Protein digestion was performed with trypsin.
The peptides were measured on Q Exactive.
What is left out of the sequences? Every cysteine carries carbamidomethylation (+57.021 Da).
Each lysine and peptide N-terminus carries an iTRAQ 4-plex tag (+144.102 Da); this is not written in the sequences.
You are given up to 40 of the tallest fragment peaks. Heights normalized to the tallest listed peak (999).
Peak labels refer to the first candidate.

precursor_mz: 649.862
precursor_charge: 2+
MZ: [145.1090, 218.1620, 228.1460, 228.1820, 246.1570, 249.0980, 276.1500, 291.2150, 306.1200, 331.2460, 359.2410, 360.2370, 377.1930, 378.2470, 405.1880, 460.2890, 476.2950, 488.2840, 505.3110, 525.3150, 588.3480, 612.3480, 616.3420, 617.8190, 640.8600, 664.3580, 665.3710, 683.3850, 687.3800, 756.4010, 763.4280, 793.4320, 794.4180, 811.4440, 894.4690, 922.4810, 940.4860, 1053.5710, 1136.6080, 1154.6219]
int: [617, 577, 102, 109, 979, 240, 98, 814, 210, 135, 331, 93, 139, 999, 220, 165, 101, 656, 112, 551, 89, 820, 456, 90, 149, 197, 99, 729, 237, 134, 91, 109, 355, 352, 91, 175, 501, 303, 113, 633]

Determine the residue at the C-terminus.
Lysine (K).

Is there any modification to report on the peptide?
No.

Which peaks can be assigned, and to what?
145.1090 cleaved tag, 218.1620 a(1), 246.1570 b(1), 291.2150 y(1), 331.2460 a(2), 359.2410 b(2), 360.2370 y(2)-H2O, 378.2470 y(2), 460.2890 a(3), 488.2840 b(3), 525.3150 y(3), 588.3480 a(4), 612.3480 y(4), 616.3420 b(4), 640.8600 parent-H2O(2+), 665.3710 y(5)-H2O, 683.3850 y(5), 687.3800 b(5), 756.4010 b(6)-H2O, 793.4320 y(6)-H2O, 794.4180 y(6)-NH3, 811.4440 y(6), 922.4810 y(7)-H2O, 940.4860 y(7), 1053.5710 y(8)

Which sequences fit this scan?
TIEQASFSK (99%)

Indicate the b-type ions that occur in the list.
b1, b2, b3, b4 and b5.

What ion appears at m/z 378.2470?
The ion at m/z 378.2470 is y(2), corresponding to the last 2 residues (SK), charge 1+.

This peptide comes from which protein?
UbiE1 (Tmt1a, Q1XG79), residues 211 to 219.